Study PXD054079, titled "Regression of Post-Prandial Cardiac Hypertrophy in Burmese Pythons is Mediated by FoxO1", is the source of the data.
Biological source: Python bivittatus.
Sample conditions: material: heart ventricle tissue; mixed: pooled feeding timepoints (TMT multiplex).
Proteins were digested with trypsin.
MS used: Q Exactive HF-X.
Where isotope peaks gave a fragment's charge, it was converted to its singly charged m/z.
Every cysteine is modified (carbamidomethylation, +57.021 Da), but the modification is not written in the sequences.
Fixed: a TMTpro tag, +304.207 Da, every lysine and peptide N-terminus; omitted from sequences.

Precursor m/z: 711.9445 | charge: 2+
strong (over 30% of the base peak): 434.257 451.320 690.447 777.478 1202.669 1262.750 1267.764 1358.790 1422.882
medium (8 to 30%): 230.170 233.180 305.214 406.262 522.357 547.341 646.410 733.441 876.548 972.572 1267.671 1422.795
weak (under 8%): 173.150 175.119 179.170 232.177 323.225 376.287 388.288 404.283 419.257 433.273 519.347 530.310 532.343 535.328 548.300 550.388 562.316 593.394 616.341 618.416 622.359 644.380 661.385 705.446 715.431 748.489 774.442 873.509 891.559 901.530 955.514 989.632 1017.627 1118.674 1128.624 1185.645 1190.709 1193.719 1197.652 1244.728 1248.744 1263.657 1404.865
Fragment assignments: 1422.882 is parent, 690.447 is y4, 434.257 is b1, 451.320 is y1, 777.478 is y5, 733.441 is b4, 547.341 is b2, 646.410 is b3, 305.214 is whole tag, 522.357 is y2, 876.548 is y6, 972.572 is b7, 406.262 is a1, 901.530 is b6, 989.632 is y7, 519.347 is a2, 715.431 is b4-H2O, 618.416 is a3, 593.394 is y3, 705.446 is a4
Candidate peptides: {"EIVSPAAK": 0.99}
Mods: only the fixed ones | Theoretical neutral mass: 1421.8739 Da | Precursor error: +0.4 ppm | Matched intensity: 54% | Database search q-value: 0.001 | From protein: Echinoderm microtubule-associated protein-like 1 isoform X1 (EML1, A0A9F2WJP6) | Protein positions: 89-96 | Protein's organism: Python bivittatus